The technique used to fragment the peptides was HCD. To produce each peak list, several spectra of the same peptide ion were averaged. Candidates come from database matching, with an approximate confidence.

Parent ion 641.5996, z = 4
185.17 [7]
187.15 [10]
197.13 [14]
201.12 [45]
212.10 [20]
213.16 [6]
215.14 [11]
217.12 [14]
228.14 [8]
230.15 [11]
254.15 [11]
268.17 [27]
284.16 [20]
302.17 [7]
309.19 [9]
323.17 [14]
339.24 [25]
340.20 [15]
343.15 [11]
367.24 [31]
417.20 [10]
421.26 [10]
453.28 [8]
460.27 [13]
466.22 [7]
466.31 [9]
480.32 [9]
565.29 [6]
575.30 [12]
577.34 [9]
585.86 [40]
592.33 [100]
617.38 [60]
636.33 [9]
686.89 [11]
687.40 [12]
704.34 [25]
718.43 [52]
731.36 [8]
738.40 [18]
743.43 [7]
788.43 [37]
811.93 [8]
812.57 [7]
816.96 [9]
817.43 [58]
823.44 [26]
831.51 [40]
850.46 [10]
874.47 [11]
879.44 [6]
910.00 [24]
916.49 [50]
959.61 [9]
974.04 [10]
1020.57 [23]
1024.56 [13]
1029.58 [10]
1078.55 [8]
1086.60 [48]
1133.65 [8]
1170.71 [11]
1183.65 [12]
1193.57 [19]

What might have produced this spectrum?
1) SLSDITKADFLSDPNKITPVFVR [99%]

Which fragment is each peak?
b2 at 201.12 | y5^2 at 309.19 | internal-PNK at 340.20 | internal-SDIT at 417.20 | y3 at 421.26 | internal-PNKI at 453.28 | y10-NH3^2 at 577.34 | y10^2 at 585.86 | y5 at 617.38 | y12^2 at 686.89 | y12^2 iso1 at 687.40 | y6 at 718.43 | y13^2 at 743.43 | y21^3 at 788.43 | y14^2 at 816.96 | y7 at 831.51 | y15^2 at 874.47 | y16^2 at 910.00 | y8 at 959.61 | b10 at 1078.55 | y10 at 1170.71

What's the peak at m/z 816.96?
Peak at m/z 816.96, assigned y14^2: the last 14 residues (FLSDPNKITPVFVR), charge 2+.